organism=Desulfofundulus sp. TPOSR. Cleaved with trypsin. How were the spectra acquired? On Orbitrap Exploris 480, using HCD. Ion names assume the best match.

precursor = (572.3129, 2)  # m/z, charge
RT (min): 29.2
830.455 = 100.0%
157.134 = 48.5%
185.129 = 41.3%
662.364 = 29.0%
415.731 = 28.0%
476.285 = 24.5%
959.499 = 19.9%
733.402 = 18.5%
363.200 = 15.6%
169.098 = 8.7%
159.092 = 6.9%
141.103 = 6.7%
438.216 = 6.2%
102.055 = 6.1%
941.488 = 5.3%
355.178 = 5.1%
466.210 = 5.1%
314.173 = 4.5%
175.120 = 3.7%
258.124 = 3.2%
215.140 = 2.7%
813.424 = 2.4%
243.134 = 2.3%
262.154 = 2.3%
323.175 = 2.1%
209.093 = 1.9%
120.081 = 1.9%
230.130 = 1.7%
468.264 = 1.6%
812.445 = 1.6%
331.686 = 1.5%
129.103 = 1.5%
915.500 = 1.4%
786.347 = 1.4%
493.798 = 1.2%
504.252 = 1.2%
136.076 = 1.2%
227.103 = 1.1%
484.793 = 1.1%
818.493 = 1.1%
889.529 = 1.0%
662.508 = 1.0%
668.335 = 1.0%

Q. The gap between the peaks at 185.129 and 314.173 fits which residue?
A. A difference of 129.044 is observed; it matches glutamate (E), residue mass 129.043.

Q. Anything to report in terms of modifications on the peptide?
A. No modification to report.

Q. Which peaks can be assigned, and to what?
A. {"y1": 175.12, "y2": 262.15, "y3": 363.20, "y4": 476.29, "y5": 662.36, "y5^2": 331.69, "y6": 733.40, "y7": 830.46, "y7^2": 415.73, "y8": 959.50, "b2": 185.13, "b3": 314.17, "y5-NH3^2": 323.18, "y7-H2O": 812.45, "y7-NH3": 813.42, "y8-H2O": 941.49, "a2": 157.13, "int. PA-CO": 141.10, "int. PA": 169.10, "int. EP-H2O": 209.09, "int. IT": 215.14, "int. EP": 227.10, "int. AW-CO": 230.13, "int. LE": 243.13, "int. AW": 258.12, "int. PAW": 355.18, "int. PAWI": 468.26, "immonium E": 102.06, "immonium W": 159.09}

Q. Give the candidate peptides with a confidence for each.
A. ALEPAWITSR
ID confidence: secure

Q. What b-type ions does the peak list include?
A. b2 and b3.

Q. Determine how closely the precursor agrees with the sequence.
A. m/z calculated: 572.3115. Resulting error: +2.5 ppm.

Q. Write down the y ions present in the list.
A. y1, y2, y3, y4, y5, y6, y7 and y8.